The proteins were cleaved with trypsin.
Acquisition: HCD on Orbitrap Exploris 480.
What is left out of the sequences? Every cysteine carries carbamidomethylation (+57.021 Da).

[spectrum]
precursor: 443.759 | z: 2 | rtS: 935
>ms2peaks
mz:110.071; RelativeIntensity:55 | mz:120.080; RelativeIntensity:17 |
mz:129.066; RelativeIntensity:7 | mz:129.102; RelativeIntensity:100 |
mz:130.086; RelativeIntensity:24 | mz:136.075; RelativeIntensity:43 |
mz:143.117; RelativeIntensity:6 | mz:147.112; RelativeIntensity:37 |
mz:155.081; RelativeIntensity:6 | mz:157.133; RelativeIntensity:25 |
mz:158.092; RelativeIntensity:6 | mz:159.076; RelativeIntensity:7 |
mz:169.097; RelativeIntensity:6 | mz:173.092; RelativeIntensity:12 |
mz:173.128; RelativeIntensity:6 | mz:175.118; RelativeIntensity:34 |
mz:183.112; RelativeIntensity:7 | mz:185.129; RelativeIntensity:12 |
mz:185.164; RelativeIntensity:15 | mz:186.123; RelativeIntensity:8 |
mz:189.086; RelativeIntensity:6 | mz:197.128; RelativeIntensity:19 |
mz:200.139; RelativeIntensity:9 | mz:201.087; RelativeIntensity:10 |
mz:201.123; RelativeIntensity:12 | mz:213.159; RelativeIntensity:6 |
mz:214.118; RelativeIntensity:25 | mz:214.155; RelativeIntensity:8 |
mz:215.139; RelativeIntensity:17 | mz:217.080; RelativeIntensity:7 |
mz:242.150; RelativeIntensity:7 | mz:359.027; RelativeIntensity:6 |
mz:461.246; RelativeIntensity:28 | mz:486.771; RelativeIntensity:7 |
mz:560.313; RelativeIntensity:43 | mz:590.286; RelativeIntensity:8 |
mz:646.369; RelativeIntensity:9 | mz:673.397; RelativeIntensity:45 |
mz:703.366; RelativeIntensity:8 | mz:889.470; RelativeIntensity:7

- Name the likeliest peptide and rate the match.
  GGVLVNTAR (almost certain, 99%)

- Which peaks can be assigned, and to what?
  175.118	y1 +R
461.246	y4 +NTA
560.313	y5 +V
673.397	y6 +L
214.118	b3 +GGV
158.092	y1-NH3
186.123	a3

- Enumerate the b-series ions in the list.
  b3.

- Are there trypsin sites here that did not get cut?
  No missed sites.

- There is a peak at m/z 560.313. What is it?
  The ion at m/z 560.313 is y5, corresponding to the last 5 residues (VNTAR), charge 1+.